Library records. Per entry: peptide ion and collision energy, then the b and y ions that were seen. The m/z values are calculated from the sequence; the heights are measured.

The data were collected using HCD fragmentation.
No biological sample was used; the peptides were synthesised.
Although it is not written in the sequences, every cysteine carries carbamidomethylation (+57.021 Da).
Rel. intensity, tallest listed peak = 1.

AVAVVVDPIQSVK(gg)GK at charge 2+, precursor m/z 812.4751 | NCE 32
[
[147.113] 0.040 "y1"
[171.113] 0.400 "b2"
[204.134] 0.080 "y2"
[242.150] 1.000 "b3"
[341.218] 0.870 "b4"
[440.287] 0.310 "b5"
[446.272] 0.360 "y3"
[485.788] 0.080 "y8^2"
[539.355] 0.030 "b6"
[543.301] 0.030 "y9^2"
[545.341] 0.120 "y4"
[632.373] 0.200 "y5"
[654.382] 0.060 "b7"
[760.431] 0.180 "y6"
[873.515] 0.040 "y7"
[970.568] 0.990 "y8"
[1085.595] 0.510 "y9"
[1184.663] 0.490 "y10"
[1283.732] 0.340 "y11"
[1382.800] 0.050 "y12"
[1453.837] 0.030 "y13"
]

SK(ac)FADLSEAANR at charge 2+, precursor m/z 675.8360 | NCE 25
[
[175.119] 0.030 "y1"
[258.145] 0.810 "b2"
[289.162] 0.060 "y2"
[360.199] 0.080 "y3"
[405.213] 0.370 "b3"
[431.236] 0.110 "y4"
[476.250] 0.100 "b4"
[547.267] 0.030 "y10^2"
[560.279] 0.110 "y5"
[591.277] 0.100 "b5"
[632.320] 0.050 "y11^2"
[647.311] 0.370 "y6"
[704.361] 0.080 "b6"
[760.395] 0.210 "y7"
[791.393] 0.030 "b7"
[875.422] 0.330 "y8"
[920.436] 0.010 "b8"
[946.459] 0.510 "y9"
[991.473] 0.020 "b9"
[1062.510] 0.010 "b10"
[1093.527] 1.000 "y10"
]

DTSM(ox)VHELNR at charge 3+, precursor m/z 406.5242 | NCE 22
[
[217.082] 0.100 "b2"
[334.677] 0.040 "y5^2"
[384.212] 0.070 "y6^2"
[402.246] 0.020 "y3"
[457.729] 0.090 "y7^2"
[501.245] 1.000 "y8^2"
[531.289] 0.050 "y4"
[551.769] 0.070 "y9^2"
[668.347] 0.050 "y5"
[767.416] 0.020 "y6"
]